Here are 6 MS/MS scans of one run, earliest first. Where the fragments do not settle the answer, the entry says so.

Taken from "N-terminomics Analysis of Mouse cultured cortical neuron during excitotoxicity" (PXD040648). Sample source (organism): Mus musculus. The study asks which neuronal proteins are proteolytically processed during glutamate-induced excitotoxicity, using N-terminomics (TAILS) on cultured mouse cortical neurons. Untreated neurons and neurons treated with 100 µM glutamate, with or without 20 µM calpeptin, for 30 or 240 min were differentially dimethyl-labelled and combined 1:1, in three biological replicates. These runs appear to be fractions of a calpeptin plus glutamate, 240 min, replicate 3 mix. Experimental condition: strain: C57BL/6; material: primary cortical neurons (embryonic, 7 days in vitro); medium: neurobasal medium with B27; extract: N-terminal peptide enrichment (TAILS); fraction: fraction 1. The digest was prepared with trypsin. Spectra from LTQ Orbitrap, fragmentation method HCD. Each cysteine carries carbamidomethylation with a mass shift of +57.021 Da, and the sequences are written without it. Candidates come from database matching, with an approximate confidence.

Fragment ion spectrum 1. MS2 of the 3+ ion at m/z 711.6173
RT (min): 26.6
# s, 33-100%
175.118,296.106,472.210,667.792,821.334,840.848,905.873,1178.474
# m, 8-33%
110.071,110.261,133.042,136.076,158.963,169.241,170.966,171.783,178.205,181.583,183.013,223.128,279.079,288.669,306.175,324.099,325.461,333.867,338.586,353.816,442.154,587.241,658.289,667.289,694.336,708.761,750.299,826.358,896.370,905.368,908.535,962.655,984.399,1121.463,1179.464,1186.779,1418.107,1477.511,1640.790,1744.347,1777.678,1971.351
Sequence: CYECGE[Methyl]K[Methyl]GHYAYDCHR
Confidence: probable
PTMs: methylation on E6 and methylation on K7 | Elemental formula: C89H125N27O29S3 | Share of listed intensity explained: 48% | Bonds covered: 10 of 15
Peak annotations: y1 +R at 175.118, y3 +CH at 472.210, y4 +D at 587.241, y5 +Y at 750.299, y6 +A at 821.334, y7 +Y at 984.399, y8 +H at 1121.463, y9 +G at 1178.474, y13²⁺ at 840.848, y14²⁺ +E at 905.368, b2 +CY at 324.099, y14-H2O²⁺ at 896.370, a1 at 133.042, a2 at 296.106, imm(H) at 110.071, imm(Y) at 136.076, y14²⁺+i at 905.873

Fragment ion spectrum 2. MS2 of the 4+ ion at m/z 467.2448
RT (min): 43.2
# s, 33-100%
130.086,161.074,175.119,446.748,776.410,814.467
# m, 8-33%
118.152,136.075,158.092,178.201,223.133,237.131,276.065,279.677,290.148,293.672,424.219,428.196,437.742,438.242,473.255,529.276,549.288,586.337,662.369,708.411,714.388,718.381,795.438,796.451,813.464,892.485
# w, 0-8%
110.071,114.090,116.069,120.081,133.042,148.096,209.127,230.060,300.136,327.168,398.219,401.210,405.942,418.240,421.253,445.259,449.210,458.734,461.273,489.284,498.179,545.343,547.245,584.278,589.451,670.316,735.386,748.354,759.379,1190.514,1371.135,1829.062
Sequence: [Dimethyl]-CK[Dimethyl]QLICDPSYVK[Dimethyl]DR
Confidence: probable
PTMs: dimethylation on the N-terminus, dimethylation on K2 and dimethylation on K12 | Elemental formula: C81H136N22O24S2 | Share of listed intensity explained: 46% | Bonds covered: 9 of 13
Peak annotations: y1 +R at 175.119, y2 +D at 290.148, y4 +VK[Dimethyl] at 545.343, y5 +Y at 708.411, y6 +S at 795.438, y6²⁺ at 398.219, y7 +P at 892.485, y7²⁺ at 446.748, y9²⁺ +CD at 584.278, b3 +[Dimethyl]-CK[Dimethyl]Q at 473.255, b3²⁺ at 237.131, b4 +L at 586.337, b4²⁺ at 293.672, y1-NH3 at 158.092, y7-H2O²⁺ at 437.742, y7-NH3²⁺ at 438.242, a1 at 161.074, a3 at 445.259, internal CD at 276.065, internal PSYVK[Dimethyl]D at 718.381, imm(C(cam)) at 133.042, imm(Y) at 136.075

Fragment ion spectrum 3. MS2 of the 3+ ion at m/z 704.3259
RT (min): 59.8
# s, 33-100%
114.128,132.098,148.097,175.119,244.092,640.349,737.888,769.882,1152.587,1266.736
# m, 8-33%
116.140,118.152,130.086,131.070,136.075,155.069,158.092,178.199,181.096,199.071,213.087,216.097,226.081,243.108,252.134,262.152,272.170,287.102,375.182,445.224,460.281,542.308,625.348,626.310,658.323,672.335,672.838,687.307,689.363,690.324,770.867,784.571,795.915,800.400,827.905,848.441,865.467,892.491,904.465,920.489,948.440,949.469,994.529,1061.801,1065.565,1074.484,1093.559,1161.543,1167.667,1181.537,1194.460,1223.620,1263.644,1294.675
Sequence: NEDVDPM[Oxidation]AASAEYELE[Methyl]K[Methyl]R
Confidence: likely
Not ruled out: NEDVDPM[Oxidation]AASAEYE[Methyl]LEK[Methyl]R (unlikely)
Peak annotations, taking the likeliest candidate: y1 +R at 175.119, y3 +E[Methyl]K[Methyl] at 460.281, y6 +YEL at 865.467, y7 +E at 994.529, y8 +A at 1065.565, y9 +S at 1152.587, y10 +A at 1223.620, y11 +A at 1294.675, y13²⁺ +PM[Oxidation] at 769.882, b2 +NE at 244.092, y1-NH3 at 158.092, y6-NH3 at 848.441, b2-H2O at 226.081, a2 at 216.097, imm(Y) at 136.075

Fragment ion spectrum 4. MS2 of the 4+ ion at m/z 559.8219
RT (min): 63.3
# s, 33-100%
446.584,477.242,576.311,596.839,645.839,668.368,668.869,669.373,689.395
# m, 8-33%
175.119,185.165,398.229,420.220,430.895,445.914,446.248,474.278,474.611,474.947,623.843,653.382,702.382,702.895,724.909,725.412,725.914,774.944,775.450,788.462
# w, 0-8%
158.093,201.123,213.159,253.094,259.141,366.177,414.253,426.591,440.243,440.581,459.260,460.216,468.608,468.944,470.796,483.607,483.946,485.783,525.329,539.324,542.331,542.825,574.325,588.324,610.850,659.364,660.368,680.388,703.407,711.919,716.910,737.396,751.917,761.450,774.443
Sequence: [Dimethyl]-DAK[Dimethyl]LDK[Dimethyl]SQIHDIVLVGGSTR
Confidence: probable
PTMs: dimethylation on the N-terminus, dimethylation on K3 and dimethylation on K6 | Elemental formula: C98H170N28O31 | Share of listed intensity explained: 68% | Bonds covered: 9 of 19
Peak annotations: y1 +R at 175.119, y4 +GST at 420.220, y5 +G at 477.242, y6 +V at 576.311, y7 +L at 689.395, y8 +V at 788.462, b8²⁺ at 485.783, b10²⁺ +IH at 610.850, b11²⁺ +D at 668.368, b11³⁺ at 445.914, b12²⁺ +I at 724.909, b12³⁺ at 483.607, b13²⁺ +V at 774.443, y1-NH3 at 158.093, y2-NH3 at 259.141, y5-NH3 at 460.216, b11-H2O²⁺ at 659.364, internal IV-CO at 185.165, internal IV at 213.159, internal HD at 253.094, internal IHD at 366.177, b11³⁺+i at 446.248, b11³⁺+2i at 446.584, b12³⁺+i at 483.946, b11²⁺+i at 668.869, b11²⁺+2i at 669.373, b12²⁺+i at 725.412, b12²⁺+2i at 725.914, b13²⁺+i at 774.944, b13²⁺+2i at 775.450

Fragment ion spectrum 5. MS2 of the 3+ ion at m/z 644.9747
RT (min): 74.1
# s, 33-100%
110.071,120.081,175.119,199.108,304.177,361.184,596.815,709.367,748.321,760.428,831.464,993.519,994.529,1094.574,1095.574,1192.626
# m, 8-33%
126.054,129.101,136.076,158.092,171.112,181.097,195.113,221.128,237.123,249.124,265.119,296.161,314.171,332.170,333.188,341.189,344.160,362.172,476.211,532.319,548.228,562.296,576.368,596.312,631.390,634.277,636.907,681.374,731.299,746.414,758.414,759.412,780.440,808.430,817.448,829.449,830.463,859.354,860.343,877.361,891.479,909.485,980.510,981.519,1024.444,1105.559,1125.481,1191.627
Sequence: GSK[Dimethyl]GFGFVTFENSADADR
Confidence: likely
Peak annotations: y1 +R at 175.119, y3 +AD at 361.184, y3²⁺ at 181.097, y4 +D at 476.211, y6 +SA at 634.277, y7 +N at 748.321, y8 +E at 877.361, y9 +F at 1024.444, y10 +T at 1125.481, b6 at 562.296, b7 +F at 709.367, b8 +V at 808.430, b9 +T at 909.485, y1-NH3 at 158.092, y3-NH3 at 344.160, y5-H2O²⁺ at 265.119, y7-NH3 at 731.299, y8-H2O at 859.354, y8-NH3 at 860.343, b9-H2O at 891.479, a7 at 681.374, a8 at 780.440, imm(F) at 120.081

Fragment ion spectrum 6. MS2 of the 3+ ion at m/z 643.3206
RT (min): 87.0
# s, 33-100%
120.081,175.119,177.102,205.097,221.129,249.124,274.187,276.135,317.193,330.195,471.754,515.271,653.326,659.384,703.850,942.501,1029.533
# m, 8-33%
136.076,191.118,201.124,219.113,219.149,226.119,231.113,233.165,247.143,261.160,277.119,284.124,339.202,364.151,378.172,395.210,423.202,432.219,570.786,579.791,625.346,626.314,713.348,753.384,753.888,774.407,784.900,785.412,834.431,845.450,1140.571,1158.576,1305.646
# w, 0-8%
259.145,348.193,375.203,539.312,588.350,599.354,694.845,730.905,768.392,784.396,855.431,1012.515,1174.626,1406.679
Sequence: GFAFVTFESPADAK[Dimethyl]DAAR
Confidence: probable
PTMs: dimethylation on K14 | Elemental formula: C88H130N22O27 | Share of listed intensity explained: 84% | Bonds covered: 15 of 17
Peak annotations: y1 +R at 175.119, y3 +AA at 317.193, y4 +D at 432.219, y5 +K[Dimethyl] at 588.350, y6 +A at 659.384, y6²⁺ at 330.195, y7 +D at 774.407, y8 +A at 845.450, y9 +P at 942.501, y9²⁺ at 471.754, y10 +S at 1029.533, y10²⁺ at 515.271, y11 +E at 1158.576, y11²⁺ at 579.791, y12 +F at 1305.646, y12²⁺ at 653.326, y13 +T at 1406.679, y13²⁺ at 703.850, y14²⁺ +V at 753.384, b2 +GF at 205.097, b3 +A at 276.135, b4 +F at 423.202, y10-NH3 at 1012.515, y11-H2O at 1140.571, y11-H2O²⁺ at 570.786, y13-H2O²⁺ at 694.845, a2 at 177.102, a4 at 395.210, internal FA-CO at 191.118, internal VT at 201.124, internal FA at 219.113, internal FV-CO at 219.149, internal TF-CO at 221.129, internal TF-H2O at 231.113, internal FV at 247.143, internal TF at 249.124, internal FE at 277.119, internal PAD at 284.124, internal FVT at 348.193, internal FES at 364.151, internal PADAK[Dimethyl]D at 626.314, imm(F) at 120.081, y14²⁺+i at 753.888